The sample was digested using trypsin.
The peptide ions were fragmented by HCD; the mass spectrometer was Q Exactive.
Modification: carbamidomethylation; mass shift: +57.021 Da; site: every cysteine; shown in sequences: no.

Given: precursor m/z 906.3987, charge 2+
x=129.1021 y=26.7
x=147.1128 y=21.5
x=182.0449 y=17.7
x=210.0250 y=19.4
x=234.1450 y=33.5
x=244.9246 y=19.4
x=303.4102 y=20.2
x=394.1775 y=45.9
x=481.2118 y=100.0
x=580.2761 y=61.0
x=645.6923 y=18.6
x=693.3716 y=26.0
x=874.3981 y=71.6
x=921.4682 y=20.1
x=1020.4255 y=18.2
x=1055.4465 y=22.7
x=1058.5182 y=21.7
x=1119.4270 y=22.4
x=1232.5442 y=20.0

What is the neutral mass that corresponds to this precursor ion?
1810.783 Da; that is (m/z − 1.00728) times 2.

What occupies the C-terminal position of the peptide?
K, lysine.

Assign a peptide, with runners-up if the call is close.
DM[Oxidation]TQFDHDIIVSCSK
P(correct): 99%

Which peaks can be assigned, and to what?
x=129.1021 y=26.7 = y1-H2O
x=147.1128 y=21.5 = y1
x=182.0449 y=17.7 = unknown
x=210.0250 y=19.4 = unknown
x=234.1450 y=33.5 = y2
x=244.9246 y=19.4 = unknown
x=303.4102 y=20.2 = unknown
x=394.1775 y=45.9 = y3
x=481.2118 y=100.0 = y4
x=580.2761 y=61.0 = y5
x=645.6923 y=18.6 = unknown
x=693.3716 y=26.0 = y6
x=874.3981 y=71.6 = p-CH4SO^2
x=921.4682 y=20.1 = y8
x=1020.4255 y=18.2 = unknown
x=1055.4465 y=22.7 = b9-CH4SO
x=1058.5182 y=21.7 = y9
x=1119.4270 y=22.4 = b9
x=1232.5442 y=20.0 = b10

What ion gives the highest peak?
m/z 481.2118: y4, the last 4 residues (SCSK), charge 1+.

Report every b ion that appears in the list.
b9 and b10.

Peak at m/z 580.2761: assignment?
Peak m/z 580.2761 -> y5: the last 5 residues (VSCSK), charge 1+.

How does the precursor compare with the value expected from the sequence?
A theoretical m/z of 906.4006 puts the error at -2.1 ppm.